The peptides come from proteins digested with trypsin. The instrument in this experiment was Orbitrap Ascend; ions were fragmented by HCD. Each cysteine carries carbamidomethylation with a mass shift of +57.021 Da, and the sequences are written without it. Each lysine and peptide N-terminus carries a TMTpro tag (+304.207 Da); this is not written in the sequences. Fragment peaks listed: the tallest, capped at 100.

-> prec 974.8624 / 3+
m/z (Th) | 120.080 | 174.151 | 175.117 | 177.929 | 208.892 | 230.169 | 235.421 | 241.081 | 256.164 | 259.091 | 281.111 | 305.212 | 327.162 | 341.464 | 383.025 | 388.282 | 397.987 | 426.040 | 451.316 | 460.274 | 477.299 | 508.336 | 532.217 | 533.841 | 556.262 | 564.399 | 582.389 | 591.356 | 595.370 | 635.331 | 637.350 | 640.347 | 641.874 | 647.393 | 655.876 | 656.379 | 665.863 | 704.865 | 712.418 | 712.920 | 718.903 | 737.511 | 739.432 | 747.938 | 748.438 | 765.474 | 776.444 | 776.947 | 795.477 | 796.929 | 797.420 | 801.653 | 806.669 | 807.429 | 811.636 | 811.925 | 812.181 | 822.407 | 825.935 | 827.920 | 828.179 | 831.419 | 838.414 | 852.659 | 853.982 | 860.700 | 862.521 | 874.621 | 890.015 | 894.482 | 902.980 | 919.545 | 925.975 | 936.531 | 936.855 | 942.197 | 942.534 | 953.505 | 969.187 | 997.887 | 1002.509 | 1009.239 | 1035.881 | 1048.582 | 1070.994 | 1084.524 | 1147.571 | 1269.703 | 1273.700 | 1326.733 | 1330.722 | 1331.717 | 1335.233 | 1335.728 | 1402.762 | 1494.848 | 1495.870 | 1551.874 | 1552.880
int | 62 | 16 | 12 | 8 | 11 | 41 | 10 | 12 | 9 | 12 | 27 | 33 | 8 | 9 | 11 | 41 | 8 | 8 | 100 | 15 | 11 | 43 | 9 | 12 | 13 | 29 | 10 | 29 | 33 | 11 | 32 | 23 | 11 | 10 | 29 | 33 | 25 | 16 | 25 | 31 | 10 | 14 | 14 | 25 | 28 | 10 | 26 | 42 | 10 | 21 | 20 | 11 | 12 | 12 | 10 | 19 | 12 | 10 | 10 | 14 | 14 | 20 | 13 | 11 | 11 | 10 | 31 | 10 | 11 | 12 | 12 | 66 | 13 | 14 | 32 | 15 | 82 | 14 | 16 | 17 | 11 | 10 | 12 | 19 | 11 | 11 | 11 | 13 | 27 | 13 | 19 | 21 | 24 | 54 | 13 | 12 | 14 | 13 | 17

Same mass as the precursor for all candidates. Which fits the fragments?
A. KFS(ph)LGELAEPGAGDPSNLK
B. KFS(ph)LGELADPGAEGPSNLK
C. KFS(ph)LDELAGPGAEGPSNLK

Answer: C

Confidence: confident, 99%
Fragment matches: {"y1": 451.32, "y6": 919.55, "imm F": 120.08, "b9-H3PO4++ 13C": 776.95, "b6-H3PO4++ 13C": 656.38, "tag ion": 305.21, "y10++": 637.35, "y5": 862.52, "b7-H3PO4++ 13C": 712.92, "y2": 564.40, "b6-H3PO4++": 655.88, "b5-H3PO4++": 591.36, "y4-NH3": 748.44, "y10": 1273.70, "b9-H3PO4++": 776.44, "b8-H3PO4++": 747.94, "y11++": 665.86, "b7-H3PO4++": 712.42, "b5++": 640.35, "b8++": 796.93, "y11 13C": 1331.72, "y7": 1048.58, "y11": 1330.72, "b9-H3PO4 13C": 1552.88, "precursor-NH3+++": 969.19, "b6++": 704.87, "y6++": 460.27, "precursor-H3PO4+++": 942.20, "b1": 737.51, "b9-H3PO4": 1551.87, "b8-H3PO4": 1494.85, "b4-H3PO4++": 533.84, "y18-H2O++": 1084.52, "b13++": 1002.51, "b3-H3PO4++": 477.30, "y4": 765.47}